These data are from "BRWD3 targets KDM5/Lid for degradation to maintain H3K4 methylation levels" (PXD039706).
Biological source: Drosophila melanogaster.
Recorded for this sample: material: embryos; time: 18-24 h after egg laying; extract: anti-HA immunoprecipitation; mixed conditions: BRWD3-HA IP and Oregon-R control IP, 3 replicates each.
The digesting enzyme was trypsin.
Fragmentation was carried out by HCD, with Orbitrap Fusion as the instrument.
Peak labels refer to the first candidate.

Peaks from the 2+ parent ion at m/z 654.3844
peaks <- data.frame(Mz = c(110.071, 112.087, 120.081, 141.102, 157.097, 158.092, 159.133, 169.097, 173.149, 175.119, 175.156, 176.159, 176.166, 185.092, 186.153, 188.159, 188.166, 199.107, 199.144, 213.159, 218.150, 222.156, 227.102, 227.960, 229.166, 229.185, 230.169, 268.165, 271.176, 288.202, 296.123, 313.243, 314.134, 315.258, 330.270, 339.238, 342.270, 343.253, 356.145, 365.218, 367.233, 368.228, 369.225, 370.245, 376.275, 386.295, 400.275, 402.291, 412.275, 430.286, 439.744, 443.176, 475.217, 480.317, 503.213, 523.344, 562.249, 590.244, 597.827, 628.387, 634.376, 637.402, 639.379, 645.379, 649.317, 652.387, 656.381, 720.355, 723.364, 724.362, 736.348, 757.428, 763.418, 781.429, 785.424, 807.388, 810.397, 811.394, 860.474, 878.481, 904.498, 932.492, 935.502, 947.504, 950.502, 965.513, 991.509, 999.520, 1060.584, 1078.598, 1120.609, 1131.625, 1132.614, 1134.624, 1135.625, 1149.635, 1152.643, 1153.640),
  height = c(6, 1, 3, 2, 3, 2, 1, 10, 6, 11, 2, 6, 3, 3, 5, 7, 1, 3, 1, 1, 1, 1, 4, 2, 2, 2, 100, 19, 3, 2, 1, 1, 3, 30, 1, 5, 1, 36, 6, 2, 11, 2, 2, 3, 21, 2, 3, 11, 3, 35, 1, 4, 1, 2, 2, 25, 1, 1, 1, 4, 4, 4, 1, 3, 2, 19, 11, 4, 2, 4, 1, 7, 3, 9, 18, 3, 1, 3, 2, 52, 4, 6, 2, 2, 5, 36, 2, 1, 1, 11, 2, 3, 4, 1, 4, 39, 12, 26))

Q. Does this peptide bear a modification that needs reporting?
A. Yes, record a TMT 6/10/11-plex tag on the N-terminus and a TMT 6/10/11-plex tag on K7.

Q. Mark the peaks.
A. 376.275 is y1; 523.344 is y2; 652.387 is y3; 781.429 is y4; 878.481 is y5; 439.744 is y5^2; 965.513 is y6; 343.253 is b1; 430.286 is b2; 656.381 is b4; 785.424 is b5; 932.492 is b6; 634.376 is y3-H2O; 763.418 is y4-H2O; 860.474 is y5-H2O; 947.504 is y6-H2O; 412.275 is b2-H2O; 315.258 is a1; 402.291 is a2; 628.387 is a4; 757.428 is a5; 904.498 is a6; 645.379 is prec-H2O^2; 157.097 is internal SP-CO; 185.092 is internal SP; 199.107 is internal PE-CO; 227.102 is internal PE; 296.123 is internal SPE-H2O; 314.134 is internal SPE; 356.145 is internal PEE; 443.176 is internal SPEE; 503.213 is internal PEEF; 120.081 is imm(F); 230.169 is cleaved tag

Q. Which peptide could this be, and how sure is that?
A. [TMT6plex]-LSPEEFK[TMT6plex]
Match probability: 99%

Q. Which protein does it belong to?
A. Alpha-actinin, sarcomeric (Actn, P18091), residues 798 to 804 (shared; other genes: 1).

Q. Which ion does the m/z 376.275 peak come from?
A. At m/z 376.275: y1, corresponding to the last residue (K), charge 1+.

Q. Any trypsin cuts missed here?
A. No, none.